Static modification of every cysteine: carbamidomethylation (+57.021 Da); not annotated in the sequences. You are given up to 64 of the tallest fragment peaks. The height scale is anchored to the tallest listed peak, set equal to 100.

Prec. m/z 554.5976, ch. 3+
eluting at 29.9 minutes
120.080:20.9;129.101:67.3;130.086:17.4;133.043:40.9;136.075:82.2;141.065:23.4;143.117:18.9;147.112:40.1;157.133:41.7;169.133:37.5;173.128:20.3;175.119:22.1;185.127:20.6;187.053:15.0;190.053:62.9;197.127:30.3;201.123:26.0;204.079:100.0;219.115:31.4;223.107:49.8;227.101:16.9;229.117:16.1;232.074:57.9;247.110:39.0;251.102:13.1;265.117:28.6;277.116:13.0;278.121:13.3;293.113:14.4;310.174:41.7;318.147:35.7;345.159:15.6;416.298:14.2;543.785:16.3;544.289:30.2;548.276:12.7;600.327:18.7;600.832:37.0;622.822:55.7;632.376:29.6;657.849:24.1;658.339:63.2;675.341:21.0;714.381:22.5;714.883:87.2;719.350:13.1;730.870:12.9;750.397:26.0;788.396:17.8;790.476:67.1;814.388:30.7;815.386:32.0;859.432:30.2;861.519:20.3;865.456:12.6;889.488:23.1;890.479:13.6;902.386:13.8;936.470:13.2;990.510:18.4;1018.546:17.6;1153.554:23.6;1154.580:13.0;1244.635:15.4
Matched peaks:
129.101 → y1-18
130.086 → y1-17
147.112 → y1
190.053 → b1
416.298 → y3
622.822 → y11(2+)
632.376 → y5
1018.546 → y9
1244.635 → y11
First choice: (+42.01)-M(+15.99)NNPEESAVTDLRK (prob. 0.90)
Chemical formula: C67H112N20O27S
Monoisotopic mass: 1660.7727 Da
Cleavages seen: 6 of 13
From protein: THO complex subunit 2 (CELE_T21B10.3, Q22624)
Precursor neutral mass: 1660.771 Da

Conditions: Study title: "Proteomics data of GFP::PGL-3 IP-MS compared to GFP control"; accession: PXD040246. The sample is from Caenorhabditis elegans. Protein digestion was performed with trypsin. Fragmentation: HCD; instrument: Orbitrap Exploris 480.